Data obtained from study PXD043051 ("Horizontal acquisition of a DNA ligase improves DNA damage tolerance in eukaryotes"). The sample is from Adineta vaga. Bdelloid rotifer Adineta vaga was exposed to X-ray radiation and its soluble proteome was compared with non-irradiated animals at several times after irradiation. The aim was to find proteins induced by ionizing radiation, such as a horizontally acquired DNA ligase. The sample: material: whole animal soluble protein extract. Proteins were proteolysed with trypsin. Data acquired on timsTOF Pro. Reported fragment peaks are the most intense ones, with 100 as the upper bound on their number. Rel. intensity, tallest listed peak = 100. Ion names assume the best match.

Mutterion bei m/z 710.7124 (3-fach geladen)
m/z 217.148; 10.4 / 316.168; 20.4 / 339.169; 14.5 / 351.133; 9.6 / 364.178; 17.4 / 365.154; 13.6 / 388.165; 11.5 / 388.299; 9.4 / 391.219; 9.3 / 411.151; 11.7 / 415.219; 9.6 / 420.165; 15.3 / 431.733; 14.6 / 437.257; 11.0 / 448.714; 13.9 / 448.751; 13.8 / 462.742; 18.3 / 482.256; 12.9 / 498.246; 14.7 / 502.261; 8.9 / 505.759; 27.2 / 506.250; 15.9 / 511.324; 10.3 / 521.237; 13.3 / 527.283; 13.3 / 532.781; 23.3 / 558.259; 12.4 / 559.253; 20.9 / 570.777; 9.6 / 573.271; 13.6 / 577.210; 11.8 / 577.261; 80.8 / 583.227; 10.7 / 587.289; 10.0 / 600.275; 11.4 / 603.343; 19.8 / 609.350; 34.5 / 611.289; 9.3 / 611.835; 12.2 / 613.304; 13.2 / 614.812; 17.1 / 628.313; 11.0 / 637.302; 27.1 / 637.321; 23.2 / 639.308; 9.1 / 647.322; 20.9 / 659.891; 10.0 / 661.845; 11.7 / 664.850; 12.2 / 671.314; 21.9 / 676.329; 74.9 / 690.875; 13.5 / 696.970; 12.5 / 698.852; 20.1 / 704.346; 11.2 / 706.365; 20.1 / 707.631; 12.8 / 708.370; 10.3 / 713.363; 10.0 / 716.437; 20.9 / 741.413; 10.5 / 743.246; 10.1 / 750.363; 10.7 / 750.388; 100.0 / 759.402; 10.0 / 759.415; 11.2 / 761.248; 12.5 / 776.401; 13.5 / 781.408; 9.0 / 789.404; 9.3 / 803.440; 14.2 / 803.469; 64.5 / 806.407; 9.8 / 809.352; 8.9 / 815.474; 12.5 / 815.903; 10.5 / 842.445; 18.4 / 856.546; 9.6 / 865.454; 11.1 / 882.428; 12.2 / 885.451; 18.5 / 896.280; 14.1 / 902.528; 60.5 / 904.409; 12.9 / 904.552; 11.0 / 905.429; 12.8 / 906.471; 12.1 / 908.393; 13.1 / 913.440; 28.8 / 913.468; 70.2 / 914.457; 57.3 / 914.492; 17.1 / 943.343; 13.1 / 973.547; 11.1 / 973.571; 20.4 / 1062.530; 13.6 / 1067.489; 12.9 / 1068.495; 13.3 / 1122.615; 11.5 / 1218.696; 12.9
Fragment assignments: 750.388 b7+; 803.469 y7+; 902.528 y8+; 609.350 y11++; 913.440 b8+; 505.759 b9++; 637.302 b6+; 716.437 y6+; 316.168 internal PFA; 973.571 y9+; 698.852 b13-H2O++; 603.343 y5+; 885.451 b16++; 614.812 b11++; 448.714 b8-NH3++; 690.875 y12++; 570.777 b10-NH3++
Top candidate: SHQANVLYPFAVSLIESVR, confident
Formula: C97H152N26O28
Precursor mass error: -5.4 ppm
Bond coverage: 10 of 18